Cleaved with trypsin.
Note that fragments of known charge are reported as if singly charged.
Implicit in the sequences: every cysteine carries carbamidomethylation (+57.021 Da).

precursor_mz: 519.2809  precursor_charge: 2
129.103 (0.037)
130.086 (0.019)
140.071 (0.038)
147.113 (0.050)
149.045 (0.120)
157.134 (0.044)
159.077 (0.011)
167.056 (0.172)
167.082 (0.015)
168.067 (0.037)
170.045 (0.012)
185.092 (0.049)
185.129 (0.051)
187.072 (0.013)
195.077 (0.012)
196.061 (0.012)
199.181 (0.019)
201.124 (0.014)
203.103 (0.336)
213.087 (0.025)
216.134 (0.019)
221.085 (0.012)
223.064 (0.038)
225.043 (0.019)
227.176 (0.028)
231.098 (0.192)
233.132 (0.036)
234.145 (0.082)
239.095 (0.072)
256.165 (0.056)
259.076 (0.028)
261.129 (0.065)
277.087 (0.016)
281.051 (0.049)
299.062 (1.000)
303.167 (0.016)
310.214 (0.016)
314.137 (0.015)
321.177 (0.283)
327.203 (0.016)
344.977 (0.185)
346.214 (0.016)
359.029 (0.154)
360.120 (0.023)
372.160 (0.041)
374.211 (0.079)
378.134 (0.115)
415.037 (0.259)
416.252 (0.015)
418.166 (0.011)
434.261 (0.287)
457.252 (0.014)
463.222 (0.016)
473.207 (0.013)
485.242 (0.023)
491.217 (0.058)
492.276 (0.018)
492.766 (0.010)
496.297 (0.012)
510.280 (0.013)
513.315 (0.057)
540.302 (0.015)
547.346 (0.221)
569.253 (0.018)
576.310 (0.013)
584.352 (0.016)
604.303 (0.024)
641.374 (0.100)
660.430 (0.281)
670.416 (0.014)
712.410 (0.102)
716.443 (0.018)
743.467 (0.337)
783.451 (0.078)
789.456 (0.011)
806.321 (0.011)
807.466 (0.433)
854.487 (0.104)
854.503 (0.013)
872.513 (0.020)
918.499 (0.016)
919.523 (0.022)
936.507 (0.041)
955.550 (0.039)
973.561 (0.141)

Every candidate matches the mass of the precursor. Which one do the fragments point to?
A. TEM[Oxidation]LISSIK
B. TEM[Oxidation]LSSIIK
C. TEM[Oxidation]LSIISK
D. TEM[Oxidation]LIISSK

The answer is D. Tally of matched b and y ions: 10 for A, 8 for B, 9 for C and 12 for D.

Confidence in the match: near certain
Annotation:
mz,ion
129.103,y1-H2O
130.086,y1-NH3
147.113,y1
203.103,a2
213.087,b2-H2O
216.134,y2-H2O
231.098,b2
234.145,y2
303.167,y3-H2O
314.137,b3-CH4SO
321.177,y3
360.120,b3-H2O
374.211,int M[Oxidation]LI
378.134,b3
416.252,y4-H2O
434.261,y4
463.222,a4
473.207,b4-H2O
491.217,b4
510.280,precursor-H2O++
540.302,b5-CH4SO
547.346,y5
576.310,a5
604.303,b5
660.430,y6
743.467,y7-CH4SO
789.456,y7-H2O
807.466,y7
872.513,y8-CH4SO
918.499,y8-H2O
936.507,y8